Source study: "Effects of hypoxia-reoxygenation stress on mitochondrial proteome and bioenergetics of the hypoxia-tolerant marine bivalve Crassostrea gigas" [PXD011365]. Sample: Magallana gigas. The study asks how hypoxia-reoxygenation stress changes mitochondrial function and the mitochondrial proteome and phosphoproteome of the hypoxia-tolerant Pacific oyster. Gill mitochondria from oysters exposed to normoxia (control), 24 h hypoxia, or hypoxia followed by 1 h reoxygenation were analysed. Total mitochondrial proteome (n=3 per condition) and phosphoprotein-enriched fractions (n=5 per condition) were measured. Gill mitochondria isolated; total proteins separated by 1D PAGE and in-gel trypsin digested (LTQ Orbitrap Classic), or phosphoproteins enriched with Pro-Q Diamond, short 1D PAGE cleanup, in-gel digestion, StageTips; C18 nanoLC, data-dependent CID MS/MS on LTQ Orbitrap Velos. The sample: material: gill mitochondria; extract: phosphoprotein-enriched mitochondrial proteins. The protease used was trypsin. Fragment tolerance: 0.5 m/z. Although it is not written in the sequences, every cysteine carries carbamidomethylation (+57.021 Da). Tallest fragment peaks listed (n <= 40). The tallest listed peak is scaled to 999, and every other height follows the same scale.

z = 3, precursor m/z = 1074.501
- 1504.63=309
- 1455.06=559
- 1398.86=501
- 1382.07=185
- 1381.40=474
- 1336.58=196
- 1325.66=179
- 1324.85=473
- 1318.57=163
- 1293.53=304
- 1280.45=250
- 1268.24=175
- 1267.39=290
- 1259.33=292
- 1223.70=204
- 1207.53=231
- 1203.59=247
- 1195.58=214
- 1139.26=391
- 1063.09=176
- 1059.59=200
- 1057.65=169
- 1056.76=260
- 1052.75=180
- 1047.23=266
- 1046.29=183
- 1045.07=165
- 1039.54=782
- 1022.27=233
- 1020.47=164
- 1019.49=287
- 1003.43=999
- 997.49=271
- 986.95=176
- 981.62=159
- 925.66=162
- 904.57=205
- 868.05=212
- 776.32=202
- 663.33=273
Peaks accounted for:
663.33 y5
776.32 y6 +I
904.57 y7 +Q
1019.49 y8 +D
1207.53 y10 +GM
1336.58 y11 +E
868.05 y14++ +RIE
925.66 y15++ +D
1046.29 y17++ +QL
1139.26 y19++ +GE
1267.39 y21++ +QQ
1324.85 y22++ +D
1381.40 y23++ +L
1455.06 y24++ +M(+15.99)
1504.63 y25++ +V
1003.43 y25+++
1223.70 b21++
1280.45 b22++ +I
1318.57 y11-H2O
1020.47 y8 isotope
Leading candidate: TIVM(+15.99)LDQQGEQLDRIEEGMDQINQDMR
Est. probability: 99%
Modifications: oxidation on M4
Elemental formula: C130H217N39O50S3
Monoisotopic mass: 3220.4799 Da
Matched intensity: 55%
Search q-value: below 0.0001
Order taken from the database: T1-I2, G9-E10, Q11-L12, R14-E16, G18-M19, N23-R27